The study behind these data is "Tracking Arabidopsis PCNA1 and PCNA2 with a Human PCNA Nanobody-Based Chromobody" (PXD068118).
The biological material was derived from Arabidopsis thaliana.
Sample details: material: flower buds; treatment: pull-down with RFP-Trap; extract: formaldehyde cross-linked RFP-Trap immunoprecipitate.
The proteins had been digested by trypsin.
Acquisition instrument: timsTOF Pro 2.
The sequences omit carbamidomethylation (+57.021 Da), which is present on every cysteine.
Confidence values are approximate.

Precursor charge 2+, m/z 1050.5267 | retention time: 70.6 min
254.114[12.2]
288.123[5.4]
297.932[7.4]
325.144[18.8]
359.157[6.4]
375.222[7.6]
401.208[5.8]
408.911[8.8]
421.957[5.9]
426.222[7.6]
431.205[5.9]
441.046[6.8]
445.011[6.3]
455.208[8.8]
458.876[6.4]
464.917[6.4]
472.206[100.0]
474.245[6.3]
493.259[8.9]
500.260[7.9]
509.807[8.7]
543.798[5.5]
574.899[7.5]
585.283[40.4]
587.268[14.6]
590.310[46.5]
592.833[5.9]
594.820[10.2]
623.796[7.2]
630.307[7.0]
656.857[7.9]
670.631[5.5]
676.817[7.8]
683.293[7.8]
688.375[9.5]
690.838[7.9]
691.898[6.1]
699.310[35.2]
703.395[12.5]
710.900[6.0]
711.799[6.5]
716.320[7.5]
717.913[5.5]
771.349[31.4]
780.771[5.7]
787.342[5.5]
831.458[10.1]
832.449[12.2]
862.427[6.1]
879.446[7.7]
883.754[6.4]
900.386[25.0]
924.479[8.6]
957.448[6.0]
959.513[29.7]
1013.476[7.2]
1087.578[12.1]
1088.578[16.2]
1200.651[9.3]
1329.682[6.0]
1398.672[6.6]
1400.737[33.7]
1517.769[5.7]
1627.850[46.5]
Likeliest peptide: (+42.01)-AASAEIDAEIQQQLTNEVK
Confidence: very high
Modified residues: acetylation on the N-terminus | Chemical formula: C88H146N24O35 | Theoretical neutral mass: 2099.0382 Da | Error: +0.3 ppm | Bonds covered: 12 of 18 | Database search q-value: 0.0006 | Source protein: Small ribosomal subunit protein uS7z (RPS5A, Q9ZUT9) | Neutral mass: 2099.039 Da
Annotation:
| m/z | ion |
|---|---|
| 254.114 | b3-H2O |
| 359.157 | internal-ASAE |
| 375.222 | y3 |
| 472.206 | b5 |
| 585.283 | b6 |
| 590.310 | y5 |
| 703.395 | y6 |
| 771.349 | b8 |
| 831.458 | y7 |
| 879.446 | y15++ |
| 900.386 | b9 |
| 959.513 | y8 |
| 1013.476 | b10 |
| 1087.578 | y9 |
| 1088.578 | y9 isotope |
| 1200.651 | y10 |
| 1329.682 | y11 |
| 1400.737 | y12 |